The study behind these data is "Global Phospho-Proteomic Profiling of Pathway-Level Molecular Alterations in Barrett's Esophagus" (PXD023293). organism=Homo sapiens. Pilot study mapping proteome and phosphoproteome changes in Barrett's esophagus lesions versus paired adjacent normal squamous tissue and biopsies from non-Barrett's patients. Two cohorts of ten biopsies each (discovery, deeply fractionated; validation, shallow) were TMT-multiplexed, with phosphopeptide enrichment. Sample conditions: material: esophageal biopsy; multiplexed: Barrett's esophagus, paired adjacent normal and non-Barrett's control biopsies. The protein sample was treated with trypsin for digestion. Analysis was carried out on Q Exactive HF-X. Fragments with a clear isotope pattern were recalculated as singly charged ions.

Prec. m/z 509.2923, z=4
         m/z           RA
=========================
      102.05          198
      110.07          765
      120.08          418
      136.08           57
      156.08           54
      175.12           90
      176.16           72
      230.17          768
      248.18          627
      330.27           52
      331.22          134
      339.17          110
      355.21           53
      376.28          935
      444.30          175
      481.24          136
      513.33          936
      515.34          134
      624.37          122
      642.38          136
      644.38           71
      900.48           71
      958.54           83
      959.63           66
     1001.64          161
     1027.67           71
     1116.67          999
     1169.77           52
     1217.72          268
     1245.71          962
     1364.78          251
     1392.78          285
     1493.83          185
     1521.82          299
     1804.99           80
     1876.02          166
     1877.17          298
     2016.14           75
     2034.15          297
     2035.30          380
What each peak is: y1 376.28, y2 513.33, y3 642.38, b1 331.22, b2 444.30, b3 515.34, b4 644.38, b5 1001.64, b6 1116.67, b7 1245.71, b8 1392.78, b9 1521.82, y3-H2O 624.37, y5-H2O 900.48, a7 1217.72, a8 1364.78, a9 1493.83, precursor 2034.15, immonium E 102.05, immonium H 110.07, immonium F 120.08, intact tag 230.17
Best match: [TMT6plex]-TLAEK[TMT6plex]DEFEHK[TMT6plex] (99%)
Mass error: -0.0 ppm | Matched intensity: 77% | Source protein: Heat shock 70 kDa protein 1A (HSPA1A, P0DMV8) | Neutral mass: 2033.140 Da | Termini: one end was not made by the enzyme | Stretches of unproven order: none